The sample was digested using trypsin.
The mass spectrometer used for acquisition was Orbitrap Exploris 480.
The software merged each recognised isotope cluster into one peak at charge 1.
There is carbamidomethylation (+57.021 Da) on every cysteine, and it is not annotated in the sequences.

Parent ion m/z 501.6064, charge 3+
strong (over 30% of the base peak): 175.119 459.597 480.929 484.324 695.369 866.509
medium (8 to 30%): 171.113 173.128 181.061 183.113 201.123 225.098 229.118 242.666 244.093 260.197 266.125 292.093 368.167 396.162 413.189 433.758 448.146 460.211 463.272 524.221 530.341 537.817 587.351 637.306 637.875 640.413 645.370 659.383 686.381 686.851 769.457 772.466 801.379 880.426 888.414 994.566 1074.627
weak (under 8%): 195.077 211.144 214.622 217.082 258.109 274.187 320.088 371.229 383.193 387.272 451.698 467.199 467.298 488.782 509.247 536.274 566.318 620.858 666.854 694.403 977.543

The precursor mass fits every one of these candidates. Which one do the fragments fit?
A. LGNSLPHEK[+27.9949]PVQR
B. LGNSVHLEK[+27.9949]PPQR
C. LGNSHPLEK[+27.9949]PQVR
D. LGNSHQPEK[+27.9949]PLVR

The answer is D, LGNSHQPEK[+27.9949]PLVR. Per candidate, the matched b and y ions number 5 for A, 5 for B, 8 for C and 16 for D.

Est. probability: 90%
Annotation:
175.12,y1
274.19,y2
387.27,y3
484.32,y4
242.67,y4(2+)
640.41,y5
769.46,y6
866.51,y7
433.76,y7(2+)
994.57,y8
566.32,y9(2+)
666.85,y11(2+)
695.37,y12(2+)
171.11,b2
509.25,b5
637.31,b6
467.30,y4-NH3
977.54,y8-NH3
488.78,y8-H2O(2+)
686.85,y12-NH3(2+)
211.14,int. PL
225.10,int. SH
266.13,int. HQ
383.19,int. PEK[+27.9949]
396.16,int. GNSH
467.20,int. NSHQ